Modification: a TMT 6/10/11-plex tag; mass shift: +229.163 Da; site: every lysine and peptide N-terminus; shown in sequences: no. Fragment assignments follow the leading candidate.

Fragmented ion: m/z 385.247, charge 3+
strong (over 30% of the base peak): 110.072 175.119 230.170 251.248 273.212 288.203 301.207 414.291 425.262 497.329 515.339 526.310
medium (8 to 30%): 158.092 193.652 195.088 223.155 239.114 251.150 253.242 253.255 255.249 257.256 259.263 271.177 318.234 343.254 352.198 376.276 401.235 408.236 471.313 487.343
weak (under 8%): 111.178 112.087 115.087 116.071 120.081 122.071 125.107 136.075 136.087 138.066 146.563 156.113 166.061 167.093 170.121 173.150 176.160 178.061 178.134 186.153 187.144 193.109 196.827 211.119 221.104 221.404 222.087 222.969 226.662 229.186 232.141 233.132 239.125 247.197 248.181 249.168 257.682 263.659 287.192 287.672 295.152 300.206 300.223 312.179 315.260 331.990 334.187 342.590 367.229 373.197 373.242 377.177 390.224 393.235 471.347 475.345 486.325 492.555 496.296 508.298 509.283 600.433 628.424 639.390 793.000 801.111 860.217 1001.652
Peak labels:
- 110.072: imm. H
- 112.087: imm. R-NH3
- 158.092: y1-NH3
- 175.119: y1
- 211.119: int(TH-CO)
- 221.104: int(TH-H2O)
- 223.155: int(HI-CO)
- 230.170: tag ion
- 239.114: int(TH)
- 251.150: int(HI)
- 263.659: y4^2
- 271.177: y2-NH3
- 273.212: a1
- 288.203: y2
- 301.207: b1
- 334.187: int(LTH-H2O)
- 352.198: int(LTH)
- 408.236: y3-NH3
- 414.291: b2
- 425.262: y3
- 487.343: a3
- 497.329: b3-H2O
- 508.298: y4-H2O
- 509.283: y4-NH3
- 515.339: b3
- 526.310: y4
- 628.424: b4
- 639.390: y5
Candidates, best first: {"AITLTHIR": 0.99}
Elemental formula: C49[13C]4H93N14[15N]O13
Calculated monoisotopic mass: 1152.7182 Da
Bond coverage: 7 of 7
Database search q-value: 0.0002
Measured neutral mass: 1152.719 Da
Order taken from the database: none

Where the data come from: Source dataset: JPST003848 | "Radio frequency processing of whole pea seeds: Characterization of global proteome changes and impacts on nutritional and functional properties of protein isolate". Organism: Lathyrus oleraceus subsp. oleraceus. Recorded for this sample: material: seed protein isolate. The protease here was trypsin. Recorded on Q Exactive.